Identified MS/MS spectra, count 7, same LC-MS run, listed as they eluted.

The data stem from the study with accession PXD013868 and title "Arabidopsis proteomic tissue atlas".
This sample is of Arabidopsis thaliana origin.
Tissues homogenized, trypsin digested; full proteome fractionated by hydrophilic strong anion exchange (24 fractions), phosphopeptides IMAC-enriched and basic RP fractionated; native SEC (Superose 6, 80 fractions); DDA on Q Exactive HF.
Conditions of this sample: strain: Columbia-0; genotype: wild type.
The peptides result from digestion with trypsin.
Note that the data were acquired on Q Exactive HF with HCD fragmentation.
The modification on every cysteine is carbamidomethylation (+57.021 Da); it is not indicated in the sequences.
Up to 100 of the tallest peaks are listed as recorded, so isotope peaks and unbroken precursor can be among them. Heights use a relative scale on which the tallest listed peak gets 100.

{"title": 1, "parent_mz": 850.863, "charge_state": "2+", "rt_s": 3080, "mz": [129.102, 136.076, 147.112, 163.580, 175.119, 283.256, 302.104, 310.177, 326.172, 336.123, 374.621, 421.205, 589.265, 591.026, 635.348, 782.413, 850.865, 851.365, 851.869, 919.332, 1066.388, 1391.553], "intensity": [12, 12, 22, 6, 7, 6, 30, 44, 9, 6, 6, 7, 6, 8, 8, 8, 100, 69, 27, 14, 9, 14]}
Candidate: EECNRDDFPVEYK
Match confidence: probable
Modifications: only the fixed ones
Explained intensity: 83%
Cleavages seen: 4 of 12
Peak assignments:
- 129.102: y(1)-H2O
- 136.076: Imm-Y
- 147.112: y(1)
- 310.177: y(2)
- 326.172: internal-PVE
- 421.205: y(3)-H2O
- 635.348: y(5)
- 782.413: y(6)
- 850.865: precursor++
- 851.365: precursor++ M+1
- 851.869: precursor++ M+2
- 919.332: b(7)
- 1066.388: b(8)
- 1391.553: b(11)

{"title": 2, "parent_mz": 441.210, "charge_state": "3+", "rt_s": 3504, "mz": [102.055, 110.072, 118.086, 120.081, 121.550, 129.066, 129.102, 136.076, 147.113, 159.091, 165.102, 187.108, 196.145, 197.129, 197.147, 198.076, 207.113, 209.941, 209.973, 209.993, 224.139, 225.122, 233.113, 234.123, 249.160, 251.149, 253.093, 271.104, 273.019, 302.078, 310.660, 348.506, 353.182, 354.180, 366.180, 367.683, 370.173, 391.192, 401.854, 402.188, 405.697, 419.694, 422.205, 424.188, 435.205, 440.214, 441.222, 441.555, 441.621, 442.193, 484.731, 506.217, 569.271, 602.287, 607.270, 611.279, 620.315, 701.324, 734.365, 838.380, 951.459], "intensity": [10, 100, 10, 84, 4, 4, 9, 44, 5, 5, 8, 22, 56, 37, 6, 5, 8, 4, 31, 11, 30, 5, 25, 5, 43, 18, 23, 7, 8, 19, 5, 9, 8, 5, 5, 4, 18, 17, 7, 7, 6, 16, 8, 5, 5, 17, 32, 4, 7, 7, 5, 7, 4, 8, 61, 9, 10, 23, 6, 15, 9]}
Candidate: [-17.0265]-QLESFNHLHDV
Match confidence: secure
Modifications: cyclisation to pyroglutamate on the N-terminus
Explained intensity: 34%
Cleavages seen: 7 of 10
Peak assignments:
- 102.055: Imm-E
- 110.072: Imm-H
- 118.086: y(1)
- 120.081: Imm-F
- 197.129: a(2)
- 207.113: b(2)-H2O
- 225.122: b(2)
- 233.113: y(2)
- 310.660: y(5)++
- 366.180: internal-LHD
- 367.683: y(6)++
- 370.173: y(3)
- 435.205: precursor-H2O+++
- 484.731: y(8)++
- 620.315: y(5)
- 734.365: y(6)

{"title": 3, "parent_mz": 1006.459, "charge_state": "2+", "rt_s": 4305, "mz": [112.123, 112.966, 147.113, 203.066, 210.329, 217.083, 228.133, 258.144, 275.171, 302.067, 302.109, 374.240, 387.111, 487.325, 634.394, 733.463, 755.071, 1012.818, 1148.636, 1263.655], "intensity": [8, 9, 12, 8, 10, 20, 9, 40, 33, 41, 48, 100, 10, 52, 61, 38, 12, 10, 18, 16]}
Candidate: TDSDSDQDSDNVVFIVQK
Match confidence: secure
Modifications: none
Explained intensity: 73%
Cleavages seen: 9 of 17
Peak assignments:
- 147.113: y(1)
- 203.066: internal-DS
- 217.083: b(2)
- 228.133: internal-VQ
- 258.144: y(2)-NH3
- 275.171: y(2)
- 374.240: y(3)
- 487.325: y(4)
- 634.394: y(5)
- 733.463: y(6)
- 1148.636: y(10)
- 1263.655: y(11)

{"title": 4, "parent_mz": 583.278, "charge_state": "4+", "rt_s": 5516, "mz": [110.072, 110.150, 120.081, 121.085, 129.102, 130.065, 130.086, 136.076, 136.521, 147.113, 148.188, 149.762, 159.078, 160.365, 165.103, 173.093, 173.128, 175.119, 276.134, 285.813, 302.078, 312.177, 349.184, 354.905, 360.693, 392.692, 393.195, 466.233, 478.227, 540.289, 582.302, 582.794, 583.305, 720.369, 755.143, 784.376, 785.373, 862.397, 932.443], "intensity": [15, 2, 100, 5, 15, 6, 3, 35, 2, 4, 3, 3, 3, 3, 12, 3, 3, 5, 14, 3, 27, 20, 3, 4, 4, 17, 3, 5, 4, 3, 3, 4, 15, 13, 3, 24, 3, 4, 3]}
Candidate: FQVNEKEFDVYFPM[+15.9949]LDHR
Match confidence: probable
Modifications: oxidation on M14
Explained intensity: 62%
Cleavages seen: 5 of 17
Peak assignments:
- 110.072: Imm-H
- 120.081: Imm-F
- 121.085: Imm-F M+1
- 136.076: Imm-Y
- 175.119: y(1)
- 276.134: b(2)
- 312.177: y(2)
- 360.693: y(6)-CH4SO++
- 392.692: y(6)++
- 393.195: y(6)++ M+1
- 540.289: y(4)
- 784.376: y(6)
- 785.373: y(6) M+1

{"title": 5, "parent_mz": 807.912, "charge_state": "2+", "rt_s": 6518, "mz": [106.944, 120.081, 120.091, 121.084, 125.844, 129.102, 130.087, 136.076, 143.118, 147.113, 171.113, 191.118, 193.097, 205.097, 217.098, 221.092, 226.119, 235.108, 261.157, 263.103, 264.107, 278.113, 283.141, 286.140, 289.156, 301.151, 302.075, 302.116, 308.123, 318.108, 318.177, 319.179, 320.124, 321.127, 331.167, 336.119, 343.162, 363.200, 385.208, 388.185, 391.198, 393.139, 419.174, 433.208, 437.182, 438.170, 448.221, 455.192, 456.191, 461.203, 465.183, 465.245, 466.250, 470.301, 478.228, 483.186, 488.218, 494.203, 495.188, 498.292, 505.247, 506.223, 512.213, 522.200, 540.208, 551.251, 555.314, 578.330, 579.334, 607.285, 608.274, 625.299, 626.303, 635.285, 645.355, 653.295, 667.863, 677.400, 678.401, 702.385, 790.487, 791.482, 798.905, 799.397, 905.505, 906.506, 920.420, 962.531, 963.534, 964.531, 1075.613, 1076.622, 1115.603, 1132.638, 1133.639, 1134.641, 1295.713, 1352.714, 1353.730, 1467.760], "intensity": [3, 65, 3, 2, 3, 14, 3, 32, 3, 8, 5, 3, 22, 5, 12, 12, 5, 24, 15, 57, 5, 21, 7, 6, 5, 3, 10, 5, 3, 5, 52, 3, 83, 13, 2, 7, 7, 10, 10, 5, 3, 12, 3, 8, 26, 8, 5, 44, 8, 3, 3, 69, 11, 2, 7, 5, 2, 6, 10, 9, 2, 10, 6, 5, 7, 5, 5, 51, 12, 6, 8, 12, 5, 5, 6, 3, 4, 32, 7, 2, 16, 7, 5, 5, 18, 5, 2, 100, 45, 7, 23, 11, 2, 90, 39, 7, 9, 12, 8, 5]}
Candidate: FDGYGLGDIVLFGNK
Match confidence: secure
Modifications: none
Explained intensity: 84%
Cleavages seen: 14 of 14
Peak assignments:
- 120.081: Imm-F
- 121.084: Imm-F M+1
- 129.102: y(1)-H2O
- 130.087: y(1)-NH3
- 136.076: Imm-Y
- 143.118: internal-GL-CO
- 147.113: y(1)
- 171.113: internal-GL
- 193.097: internal-GY-CO
- 205.097: internal-FG
- 221.092: internal-GY
- 235.108: a(2)
- 261.157: y(2)
- 263.103: b(2)
- 264.107: b(2) M+1
- 278.113: internal-GYG
- 286.140: internal-LGD
- 301.151: y(3)-NH3
- 302.116: b(3)-H2O
- 318.177: y(3)
- 319.179: y(3) M+1
- 320.124: b(3)
- 321.127: b(3) M+1
- 336.119: internal-DGY
- 343.162: internal-GLGD
- 385.208: internal-GDIV
- 391.198: internal-GYGL
- 393.139: internal-DGYG
- 448.221: y(4)-NH3
- 455.192: a(4)
- 456.191: a(4) M+1
- 465.183: b(4)-H2O
- 465.245: y(4)
- 466.250: y(4) M+1
- 483.186: b(4)
- 512.213: a(5)
- 522.200: b(5)-H2O
- 540.208: b(5)
- 578.330: y(5)
- 579.334: y(5) M+1
- 625.299: a(6)
- 626.303: a(6) M+1
- 635.285: b(6)-H2O
- 653.295: b(6)
- 667.863: y(13)-H2O++
- 677.400: y(6)
- 678.401: y(6) M+1
- 790.487: y(7)
- 798.905: precursor-H2O++
- 799.397: precursor-NH3++
- 905.505: y(8)
- 906.506: y(8) M+1
- 920.420: b(9)-H2O
- 962.531: y(9)
- 963.534: y(9) M+1
- 964.531: y(9) M+2
- 1075.613: y(10)
- 1076.622: y(10) M+1
- 1115.603: y(11)-NH3
- 1132.638: y(11)
- 1133.639: y(11) M+1
- 1134.641: y(11) M+2
- 1295.713: y(12)
- 1352.714: y(13)
- 1467.760: y(14)

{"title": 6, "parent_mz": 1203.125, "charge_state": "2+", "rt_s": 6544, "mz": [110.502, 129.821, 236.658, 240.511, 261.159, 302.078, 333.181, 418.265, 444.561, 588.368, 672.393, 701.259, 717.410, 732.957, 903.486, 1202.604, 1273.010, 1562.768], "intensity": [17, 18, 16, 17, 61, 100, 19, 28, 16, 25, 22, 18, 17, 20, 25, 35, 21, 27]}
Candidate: LFLQGNGLSDESIQWEGIASLK
Match confidence: probable
Modifications: none
Explained intensity: 37%
Cleavages seen: 6 of 21
Peak assignments:
- 261.159: b(2)
- 418.265: y(4)
- 588.368: y(6)
- 717.410: y(7)
- 903.486: y(8)
- 1562.768: y(14)

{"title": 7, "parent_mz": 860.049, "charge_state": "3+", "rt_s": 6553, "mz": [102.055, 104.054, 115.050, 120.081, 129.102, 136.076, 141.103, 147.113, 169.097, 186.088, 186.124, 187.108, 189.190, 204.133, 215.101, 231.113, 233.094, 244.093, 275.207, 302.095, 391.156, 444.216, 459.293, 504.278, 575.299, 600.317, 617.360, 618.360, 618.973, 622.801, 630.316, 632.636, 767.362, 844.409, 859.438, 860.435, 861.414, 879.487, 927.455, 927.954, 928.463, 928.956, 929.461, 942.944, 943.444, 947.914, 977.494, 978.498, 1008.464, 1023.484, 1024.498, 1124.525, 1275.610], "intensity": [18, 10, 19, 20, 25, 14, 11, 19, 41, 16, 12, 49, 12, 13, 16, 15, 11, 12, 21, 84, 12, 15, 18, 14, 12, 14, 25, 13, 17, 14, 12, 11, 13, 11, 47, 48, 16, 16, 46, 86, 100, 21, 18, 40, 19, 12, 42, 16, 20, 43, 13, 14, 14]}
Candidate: GGESTMMYIDFSHVMGFNDALQK
Match confidence: probable
Modifications: none
Explained intensity: 24%
Cleavages seen: 9 of 22
Peak assignments:
- 102.055: Imm-E
- 104.054: Imm-M
- 115.050: b(2)
- 120.081: Imm-F
- 129.102: y(1)-H2O
- 136.076: Imm-Y
- 147.113: y(1)
- 244.093: b(3)
- 459.293: y(4)
- 630.316: y(11)++
- 942.944: y(16)++
- 943.444: y(16)++ M+1
- 1008.464: y(17)++
- 1023.484: y(9)
- 1124.525: y(19)++